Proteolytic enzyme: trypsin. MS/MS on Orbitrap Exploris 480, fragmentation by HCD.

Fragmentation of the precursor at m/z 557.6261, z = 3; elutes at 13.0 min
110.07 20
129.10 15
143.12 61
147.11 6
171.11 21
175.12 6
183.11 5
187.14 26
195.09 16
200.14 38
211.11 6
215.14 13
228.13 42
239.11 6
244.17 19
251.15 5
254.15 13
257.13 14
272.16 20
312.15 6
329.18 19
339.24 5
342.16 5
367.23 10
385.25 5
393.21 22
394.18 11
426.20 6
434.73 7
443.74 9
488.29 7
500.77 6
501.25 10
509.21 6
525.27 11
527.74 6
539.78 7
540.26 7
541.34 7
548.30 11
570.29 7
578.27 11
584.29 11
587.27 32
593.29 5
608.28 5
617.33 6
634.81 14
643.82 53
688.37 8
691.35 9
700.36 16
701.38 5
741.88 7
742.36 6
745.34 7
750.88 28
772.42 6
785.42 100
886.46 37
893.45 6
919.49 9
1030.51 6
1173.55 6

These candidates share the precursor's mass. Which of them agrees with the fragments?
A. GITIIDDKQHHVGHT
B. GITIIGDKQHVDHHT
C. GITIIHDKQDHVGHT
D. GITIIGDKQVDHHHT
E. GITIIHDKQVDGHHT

It is B, GITIIGDKQHVDHHT. Totals of matched b and y ions: 9 for A, 14 for B, 9 for C, 12 for D and 10 for E.

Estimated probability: 99%
Peaks accounted for: 110.07 (immonium H), 143.12 (a2), 171.11 (b2), 187.14 (internal IT-CO), 215.14 (internal IT), 239.11 (y2-H2O), 244.17 (a3), 254.15 (b3-H2O), 257.13 (y2), 272.16 (b3), 367.23 (b4-H2O), 385.25 (b4), 394.18 (y3), 501.25 (y8(2+)), 509.21 (y4), 578.27 (y10-H2O(2+)), 587.27 (y10(2+)), 608.28 (y5), 634.81 (y11-H2O(2+)), 643.82 (y11(2+)), 691.35 (y12-H2O(2+)), 700.36 (y12(2+)), 741.88 (y13-H2O(2+)), 742.36 (y13-NH3(2+)), 745.34 (y6), 750.88 (y13(2+)), 1173.55 (y10)